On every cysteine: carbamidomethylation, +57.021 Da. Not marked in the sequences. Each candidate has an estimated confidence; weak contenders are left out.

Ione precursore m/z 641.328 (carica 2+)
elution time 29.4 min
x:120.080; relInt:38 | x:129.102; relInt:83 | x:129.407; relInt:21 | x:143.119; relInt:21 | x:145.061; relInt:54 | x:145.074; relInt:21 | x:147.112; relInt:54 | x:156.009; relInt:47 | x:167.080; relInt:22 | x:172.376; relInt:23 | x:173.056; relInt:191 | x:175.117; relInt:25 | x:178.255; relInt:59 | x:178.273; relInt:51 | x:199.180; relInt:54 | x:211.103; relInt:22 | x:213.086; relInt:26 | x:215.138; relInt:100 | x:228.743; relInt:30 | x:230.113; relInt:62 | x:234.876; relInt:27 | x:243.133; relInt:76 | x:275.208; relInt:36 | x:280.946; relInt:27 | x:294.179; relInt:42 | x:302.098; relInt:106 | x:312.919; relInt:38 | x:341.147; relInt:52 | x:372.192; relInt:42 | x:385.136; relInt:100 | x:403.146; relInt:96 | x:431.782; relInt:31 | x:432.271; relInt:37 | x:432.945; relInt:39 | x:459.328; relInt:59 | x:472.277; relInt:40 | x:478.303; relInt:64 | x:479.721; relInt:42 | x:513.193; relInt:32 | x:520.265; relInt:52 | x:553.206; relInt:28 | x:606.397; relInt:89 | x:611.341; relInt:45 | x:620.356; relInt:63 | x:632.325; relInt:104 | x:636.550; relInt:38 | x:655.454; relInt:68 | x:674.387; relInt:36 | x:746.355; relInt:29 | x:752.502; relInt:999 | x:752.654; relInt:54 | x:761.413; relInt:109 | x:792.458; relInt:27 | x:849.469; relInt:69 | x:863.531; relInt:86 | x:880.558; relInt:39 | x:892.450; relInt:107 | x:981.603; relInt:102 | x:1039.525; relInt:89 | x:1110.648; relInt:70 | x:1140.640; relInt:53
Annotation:
y1+ +K: 147.11
y6+: 674.39
y7+ +S: 761.41
y8+ +M: 892.45
y9+ +F: 1039.53
y9++: 520.27
b2+ +EL: 243.13
y1-H2O+: 129.10
b3-H2O+: 372.19
b7-H2O+: 746.36
a2+: 215.14
precursor-H2O++: 632.33
Imm-F: 120.08
Candidates:
* ELFMSGVNKEK	99%
PTMs: none
Explained intensity: 21%
Backbone bonds with an ion: 5 of 10
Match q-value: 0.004
Taxon: Mus musculus
Observed mass: 1280.641 Da

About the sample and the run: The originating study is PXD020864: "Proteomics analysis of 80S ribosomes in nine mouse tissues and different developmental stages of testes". Sample from Mus musculus. 80S monosomes isolated; proteins extracted in urea buffer, trypsin digested, desalted on tC18 Sep-Pak; nanoLC (Easy-nLC 1200, PepMap C18 trap and 25 cm analytical column) coupled to Orbitrap Fusion Lumos. Digest: trypsin. Spectra were acquired by HCD fragmentation; the instrument was Orbitrap Fusion Lumos.